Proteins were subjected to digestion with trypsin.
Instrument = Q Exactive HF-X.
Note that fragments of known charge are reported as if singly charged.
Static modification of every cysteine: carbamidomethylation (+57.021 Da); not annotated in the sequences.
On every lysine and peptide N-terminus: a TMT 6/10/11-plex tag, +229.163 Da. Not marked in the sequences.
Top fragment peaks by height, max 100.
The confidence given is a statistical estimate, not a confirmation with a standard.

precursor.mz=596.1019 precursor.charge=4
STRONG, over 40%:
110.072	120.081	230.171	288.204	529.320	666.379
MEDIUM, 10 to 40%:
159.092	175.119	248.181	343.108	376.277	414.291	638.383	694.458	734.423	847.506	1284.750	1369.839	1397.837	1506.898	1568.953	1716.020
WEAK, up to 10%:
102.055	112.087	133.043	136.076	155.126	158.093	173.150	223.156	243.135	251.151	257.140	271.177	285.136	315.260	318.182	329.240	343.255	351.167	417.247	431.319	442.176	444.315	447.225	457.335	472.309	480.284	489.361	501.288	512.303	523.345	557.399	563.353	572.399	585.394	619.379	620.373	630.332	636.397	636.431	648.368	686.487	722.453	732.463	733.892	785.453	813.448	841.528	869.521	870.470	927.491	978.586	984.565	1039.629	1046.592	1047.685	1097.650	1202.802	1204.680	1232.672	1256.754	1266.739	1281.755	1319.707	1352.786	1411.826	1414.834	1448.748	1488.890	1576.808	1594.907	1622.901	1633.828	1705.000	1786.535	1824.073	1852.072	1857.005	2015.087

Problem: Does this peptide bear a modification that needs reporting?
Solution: The answer is no.

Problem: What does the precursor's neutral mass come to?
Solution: Multiplying (m/z − 1.00728) by 4 gives a neutral mass of 2380.378 Da.

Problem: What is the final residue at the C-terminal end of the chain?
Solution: Arginine, i.e. R.

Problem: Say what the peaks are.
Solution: {"y1+ +R": 175.119, "y2+ +I": 288.204, "y3+ +E": 417.247, "y6+ +GFI": 734.423, "y7+ +L": 847.506, "y8+ +H": 984.565, "y9+ +L": 1097.650, "y12+ +GGK": 1568.953, "y13+ +F": 1716.020, "b1+ +L": 343.255, "b2+ +A": 414.291, "b3+ +D": 529.320, "b4+ +H": 666.379, "b5+ +F": 813.448, "b6+ +G": 870.470, "b7+ +G": 927.491, "b8+ +K": 1284.750, "b9+ +L": 1397.837, "b10+++ +H": 512.303, "b12+ +LG": 1705.000, "b13+ +F": 1852.072, "y1-NH3+": 158.093, "y2-NH3+": 271.177, "b4-H2O+": 648.368, "b8-H2O+": 1266.739, "a1+": 315.260, "a4+": 638.383, "a5+": 785.453, "a8+": 1256.754, "a9+": 1369.839, "a13+": 1824.073, "LH-CO internal": 223.156, "IE internal": 243.135, "LH internal": 251.151, "HF-CO internal": 257.140, "HF internal": 285.136, "LGF internal": 318.182, "GFIE internal": 447.225, "GGK internal": 472.309, "GGKL internal": 585.394, "FGGK internal": 619.379, "immonium E": 102.055, "immonium H": 110.072, "immonium R-NH3": 112.087, "immonium F": 120.081, "whole tag": 230.171}

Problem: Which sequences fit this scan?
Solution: LADHFGGKLHLGFIEIR
Confidence: secure
Other contenders: none